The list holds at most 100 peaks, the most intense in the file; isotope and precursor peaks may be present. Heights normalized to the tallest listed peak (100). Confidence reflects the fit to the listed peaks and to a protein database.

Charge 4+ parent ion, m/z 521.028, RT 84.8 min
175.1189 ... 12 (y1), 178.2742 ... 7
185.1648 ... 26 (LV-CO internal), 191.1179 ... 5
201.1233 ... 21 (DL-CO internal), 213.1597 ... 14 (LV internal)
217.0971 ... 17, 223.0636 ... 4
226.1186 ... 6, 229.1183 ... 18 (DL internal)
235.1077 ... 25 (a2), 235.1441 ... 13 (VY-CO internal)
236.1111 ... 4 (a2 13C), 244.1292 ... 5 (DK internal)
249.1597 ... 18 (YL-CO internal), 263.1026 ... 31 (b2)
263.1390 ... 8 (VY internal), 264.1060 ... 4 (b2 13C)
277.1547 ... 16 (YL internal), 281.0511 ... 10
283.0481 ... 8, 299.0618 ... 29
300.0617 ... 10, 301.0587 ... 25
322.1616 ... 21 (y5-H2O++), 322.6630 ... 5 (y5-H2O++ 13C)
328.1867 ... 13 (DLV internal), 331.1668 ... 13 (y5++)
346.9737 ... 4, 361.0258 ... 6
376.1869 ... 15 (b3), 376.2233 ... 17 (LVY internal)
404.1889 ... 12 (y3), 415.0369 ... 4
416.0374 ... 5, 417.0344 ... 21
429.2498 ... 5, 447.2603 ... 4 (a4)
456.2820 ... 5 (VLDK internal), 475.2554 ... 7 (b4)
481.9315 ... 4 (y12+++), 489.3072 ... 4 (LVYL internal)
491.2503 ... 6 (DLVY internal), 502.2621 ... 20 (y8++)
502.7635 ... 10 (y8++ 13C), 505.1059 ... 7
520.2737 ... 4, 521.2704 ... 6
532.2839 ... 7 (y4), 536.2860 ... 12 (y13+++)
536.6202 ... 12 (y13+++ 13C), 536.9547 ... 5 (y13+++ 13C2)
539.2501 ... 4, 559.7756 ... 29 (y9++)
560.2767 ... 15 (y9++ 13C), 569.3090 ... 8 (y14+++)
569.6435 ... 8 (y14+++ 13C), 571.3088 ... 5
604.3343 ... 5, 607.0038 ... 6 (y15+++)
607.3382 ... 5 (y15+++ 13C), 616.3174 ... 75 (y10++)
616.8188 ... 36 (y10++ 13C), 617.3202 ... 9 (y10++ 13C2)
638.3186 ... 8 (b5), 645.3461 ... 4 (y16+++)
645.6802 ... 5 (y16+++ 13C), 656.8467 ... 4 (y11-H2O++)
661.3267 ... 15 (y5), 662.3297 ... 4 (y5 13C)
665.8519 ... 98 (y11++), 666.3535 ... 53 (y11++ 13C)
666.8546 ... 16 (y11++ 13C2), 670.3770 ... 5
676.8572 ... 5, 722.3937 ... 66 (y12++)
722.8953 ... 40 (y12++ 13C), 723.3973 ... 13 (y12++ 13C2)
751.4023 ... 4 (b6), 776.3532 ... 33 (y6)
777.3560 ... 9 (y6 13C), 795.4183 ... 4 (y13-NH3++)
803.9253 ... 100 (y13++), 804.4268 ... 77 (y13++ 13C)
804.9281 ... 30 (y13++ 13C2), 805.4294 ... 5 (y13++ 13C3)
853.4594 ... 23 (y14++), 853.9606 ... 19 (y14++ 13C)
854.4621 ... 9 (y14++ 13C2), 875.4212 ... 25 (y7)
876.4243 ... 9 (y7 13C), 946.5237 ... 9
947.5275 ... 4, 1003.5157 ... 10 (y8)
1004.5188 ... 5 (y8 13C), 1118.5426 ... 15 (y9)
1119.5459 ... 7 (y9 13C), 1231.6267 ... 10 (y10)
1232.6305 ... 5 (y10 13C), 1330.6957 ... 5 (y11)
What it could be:
1. FDLVYLVLDKVDEKNDR (secure)
Formula: C94H149N23O30
Calculated mass: 2080.0841 Da
Matched intensity: 86%
Protein: DNA replication licensing factor MCM4 (MCM4, P30665)
Position in protein: 702-718
Measured neutral mass: 2080.083 Da

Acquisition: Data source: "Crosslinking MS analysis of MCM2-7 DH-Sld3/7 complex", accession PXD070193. The biological material was derived from Saccharomyces cerevisiae. Crosslinking mass spectrometry was used to check the 3D organisation of the phosphorylated MCM2-7 double hexamer bound to Sld3-Sld7, especially the flexible Sld3/7 regions, in support of cryo-EM models. A single BS3-crosslinked preparation was digested and fractionated by size exclusion chromatography, and each fraction was analysed by LC-MS/MS, with some fractions injected twice. The sample: run type: fraction series; material: purified MCM2-7 double hexamer-Sld3/Sld7 protein complex; treatment: BS3 crosslinking; dose: 5 mM BS3; extract: tryptic peptides, size exclusion enriched crosslinked peptides; fraction: SEC fraction 9. Digestion of the proteins employed trypsin. Data acquired on Orbitrap Fusion Lumos.